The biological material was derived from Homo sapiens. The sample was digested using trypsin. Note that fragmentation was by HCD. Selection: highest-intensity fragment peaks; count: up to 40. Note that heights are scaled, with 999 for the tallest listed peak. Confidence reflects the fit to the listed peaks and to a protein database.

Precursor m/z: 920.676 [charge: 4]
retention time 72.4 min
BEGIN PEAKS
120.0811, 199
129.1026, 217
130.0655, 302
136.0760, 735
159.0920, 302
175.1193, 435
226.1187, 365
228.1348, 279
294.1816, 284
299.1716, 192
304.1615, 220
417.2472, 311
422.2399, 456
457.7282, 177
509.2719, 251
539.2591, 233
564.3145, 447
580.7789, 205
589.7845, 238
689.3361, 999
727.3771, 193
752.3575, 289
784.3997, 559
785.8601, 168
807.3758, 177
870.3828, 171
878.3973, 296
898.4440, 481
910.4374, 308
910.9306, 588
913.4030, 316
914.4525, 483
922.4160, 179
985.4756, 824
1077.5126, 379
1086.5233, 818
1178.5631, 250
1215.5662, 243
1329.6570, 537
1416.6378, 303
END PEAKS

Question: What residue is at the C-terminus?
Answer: Arginine [R].

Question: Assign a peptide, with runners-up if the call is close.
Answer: RPYTGNPQYTYNNWSPPVQSNETSNGYFLER - 0.99

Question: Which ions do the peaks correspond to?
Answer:
| m/z | ion |
|---|---|
| 120.08 | imm F |
| 136.08 | imm Y |
| 159.09 | imm W |
| 175.12 | y1 |
| 226.12 | int PQ |
| 228.13 | int VQ |
| 294.18 | int PPV |
| 304.16 | y2 |
| 417.25 | y3 |
| 422.24 | int PPVQ |
| 457.73 | b8 2+ |
| 509.27 | int PPVQS |
| 539.26 | b9 2+ |
| 564.31 | y4 |
| 580.78 | b10-H2O 2+ |
| 589.78 | b10 2+ |
| 689.34 | b6 |
| 727.38 | y5 |
| 784.40 | y6 |
| 878.40 | b14 2+ |
| 898.44 | y7 |
| 910.44 | y16-H2O 2+ |
| 910.93 | y16-NH3 2+ |
| 913.40 | b15-NH3 2+ |
| 914.45 | b8 |
| 985.48 | y8 |
| 1077.51 | b9 |
| 1086.52 | y9 |
| 1178.56 | b10 |
| 1215.57 | y10 |
| 1416.64 | y12 |

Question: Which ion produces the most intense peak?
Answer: m/z 689.3361, ion b6, the first 6 residues (RPYTGN), charge 1+.

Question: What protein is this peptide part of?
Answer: Ubiquitin carboxyl-terminal hydrolase 9X (USP9X, Q93008), residues 2429 to 2459.

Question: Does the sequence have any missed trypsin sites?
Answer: Zero missed sites.

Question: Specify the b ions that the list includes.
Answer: b6, b8, b9, b10 and b14.